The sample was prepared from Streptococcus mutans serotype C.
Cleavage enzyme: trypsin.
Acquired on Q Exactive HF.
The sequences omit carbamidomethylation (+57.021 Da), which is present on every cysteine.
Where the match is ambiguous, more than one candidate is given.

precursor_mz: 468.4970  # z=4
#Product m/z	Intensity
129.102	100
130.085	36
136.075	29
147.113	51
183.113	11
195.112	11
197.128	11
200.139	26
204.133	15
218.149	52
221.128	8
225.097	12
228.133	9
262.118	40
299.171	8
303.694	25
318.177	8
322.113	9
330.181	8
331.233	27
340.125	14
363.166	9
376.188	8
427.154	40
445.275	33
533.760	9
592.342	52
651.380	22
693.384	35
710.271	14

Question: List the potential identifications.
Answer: DSHSPGEKVQLTFNIAK
Probability correct: 0.99

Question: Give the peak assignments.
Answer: {"147.113": "y1", "218.149": "y2", "331.233": "y3", "445.275": "y4", "592.342": "y5", "693.384": "y6", "340.125": "b3", "427.154": "b4", "710.271": "b7", "129.102": "y1-H2O", "130.085": "y1-NH3", "200.139": "y2-H2O", "322.113": "b3-H2O", "225.097": "int SH", "228.133": "int VQ", "262.118": "int FN", "299.171": "int NIA", "363.166": "int TFN"}

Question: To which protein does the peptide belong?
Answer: Sn-glycerol-3-phosphate ABC transporter ATP-binding protein UgpC (ugpC, A0AAX1K3J9), residues 348 to 364.

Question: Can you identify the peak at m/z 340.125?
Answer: m/z 340.125 is assigned as b3, that is, the first 3 residues (DSH), charge 1+.

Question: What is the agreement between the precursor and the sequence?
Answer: Error +0.2 ppm vs. calculated m/z 468.4969.

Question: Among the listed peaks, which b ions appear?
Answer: b3, b4 and b7.